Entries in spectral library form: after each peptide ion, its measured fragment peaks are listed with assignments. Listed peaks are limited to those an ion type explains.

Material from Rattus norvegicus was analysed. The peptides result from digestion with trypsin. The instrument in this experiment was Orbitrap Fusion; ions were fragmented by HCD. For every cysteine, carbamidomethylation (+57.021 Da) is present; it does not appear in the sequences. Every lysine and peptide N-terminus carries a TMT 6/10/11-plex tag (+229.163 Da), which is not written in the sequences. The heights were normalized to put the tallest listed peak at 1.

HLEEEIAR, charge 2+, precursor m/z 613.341
158.092 0.13 "y1-NH3+",
175.119 0.37 "y1+",
230.170 1.00 "cleaved tag",
246.156 0.05 "y2+",
339.234 0.07 "a1+",
359.240 0.06 "y3+",
367.230 0.20 "b1+",
369.703 0.07 "b4++",
434.225 0.13 "b5++",
480.313 0.06 "b2+",
488.283 0.06 "y4+",
609.357 0.11 "b3+",
617.326 0.09 "y5+",
746.370 0.04 "y6+",
839.444 0.05 "a5+",
859.453 0.19 "y7+",
867.442 0.26 "b5+"
Estimated confidence: 99%

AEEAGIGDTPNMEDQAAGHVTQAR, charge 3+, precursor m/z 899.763
158.092 0.07 "y1-NH3+",
167.093 0.06 "int GH-CO",
175.119 0.35 "y1+",
184.108 0.08 "int PN-CO",
195.087 0.16 "int GH",
199.071 0.04 "int DT-H2O",
199.107 0.05 "int TP",
209.139 0.09 "int HV-CO",
212.103 0.52 "int PN",
217.081 0.07 "int DT",
230.113 0.06 "int TQ",
230.170 0.38 "cleaved tag",
237.134 0.10 "int HV",
244.092 0.04 "int DQ",
246.156 0.08 "y2+",
261.090 0.03 "int ME",
266.125 0.14 "int AGH",
273.212 0.11 "a1+",
274.103 0.08 "int GDT",
294.156 0.13 "int GHV",
301.207 0.16 "b1+",
343.143 0.09 "int PNM",
356.198 0.07 "y6++",
365.193 0.07 "int AGHV",
374.215 0.06 "y3+",
402.255 0.14 "a2+",
430.250 0.31 "b2+",
466.241 0.06 "int HVTQ",
472.185 0.05 "int PNME",
475.262 0.22 "y4+",
531.298 0.18 "a3+",
559.293 0.42 "b3+",
574.331 0.15 "y5+",
587.212 0.06 "int PNMED",
602.335 0.06 "a4+",
630.330 0.31 "b4+",
669.340 0.04 "b5-H2O+",
687.351 1.00 "b5+",
711.389 0.07 "y6+",
768.411 0.20 "y7+",
772.440 0.19 "a6+",
800.434 0.22 "b6+",
839.447 0.16 "y8+",
857.456 0.12 "b7+",
910.485 0.11 "y9+",
972.483 0.42 "b8+",
1021.519 0.08 "y10-NH3+",
1038.543 0.09 "y10+",
1039.544 0.10 "y10+ iso1",
1045.535 0.08 "a9+",
1055.521 0.06 "b9-H2O+",
1073.529 0.10 "b9+",
1153.571 0.11 "y11+",
1282.616 0.05 "y12+",
1283.623 0.06 "y12+ iso1"
Estimated confidence: 99%